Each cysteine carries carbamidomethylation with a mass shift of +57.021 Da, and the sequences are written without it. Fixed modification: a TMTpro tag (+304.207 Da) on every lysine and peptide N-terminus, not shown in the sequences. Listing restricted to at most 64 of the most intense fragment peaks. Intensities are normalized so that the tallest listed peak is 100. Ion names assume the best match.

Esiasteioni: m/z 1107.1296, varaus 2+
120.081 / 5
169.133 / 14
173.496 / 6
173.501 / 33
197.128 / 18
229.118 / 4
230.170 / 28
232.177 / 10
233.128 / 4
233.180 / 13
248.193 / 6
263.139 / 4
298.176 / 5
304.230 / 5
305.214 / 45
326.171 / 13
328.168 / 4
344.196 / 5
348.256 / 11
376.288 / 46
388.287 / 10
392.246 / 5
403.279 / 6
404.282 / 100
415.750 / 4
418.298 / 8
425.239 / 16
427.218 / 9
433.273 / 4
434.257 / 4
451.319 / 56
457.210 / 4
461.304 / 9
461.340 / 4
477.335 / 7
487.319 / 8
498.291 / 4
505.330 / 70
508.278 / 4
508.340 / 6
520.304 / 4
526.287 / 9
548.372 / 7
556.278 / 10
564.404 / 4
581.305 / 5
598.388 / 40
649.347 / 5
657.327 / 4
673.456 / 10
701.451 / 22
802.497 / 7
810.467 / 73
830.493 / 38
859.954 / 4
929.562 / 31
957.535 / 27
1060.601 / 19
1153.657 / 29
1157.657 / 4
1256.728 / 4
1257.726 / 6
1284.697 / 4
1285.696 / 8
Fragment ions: 120.081 imm. F | 169.133 int(PV-CO) | 197.128 int(PV) | 229.118 int(VE) | 298.176 int(TPV) | 305.214 tag ion | 326.171 int(PVE) | 328.168 int(VMP) | 344.196 int(PVF) | 376.288 a1 | 404.282 b1 | 425.239 int(PVEV) | 427.218 int(TPVE) | 451.319 y1 | 457.210 int(EVMP) | 477.335 a2 | 487.319 b2-H2O | 505.330 b2 | 556.278 int(PVEVM) | 598.388 y2 | 673.456 a4 | 701.451 b4 | 802.497 a5 | 810.467 y4 | 830.493 b5 | 929.562 b6 | 957.535 y5 | 1060.601 b7 | 1153.657 y7 | 1157.657 b8 | 1256.728 b9 | 1284.697 y8
Putative peptide: VTPVEVMPVFPDFK
Chance of being right: 0.99
Modifications: only the fixed ones
Calculated mass: 2212.2463 Da
Mass error: -0.7 ppm
Explained intensity: 76%
Backbone bonds with an ion: 11 of 13
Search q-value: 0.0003
Protein match: RNA polymerase II-associated factor 1 homolog (Paf1, Q4V886)
Residues: 199-212
Stretches of unproven order: P3-V4, P11-D12

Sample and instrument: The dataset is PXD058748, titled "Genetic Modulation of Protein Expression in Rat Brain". Sample: Rattus norvegicus. Recorded for this sample: material: whole brain. Proteins were proteolysed with trypsin. Data were collected with HCD fragmentation on Orbitrap Fusion.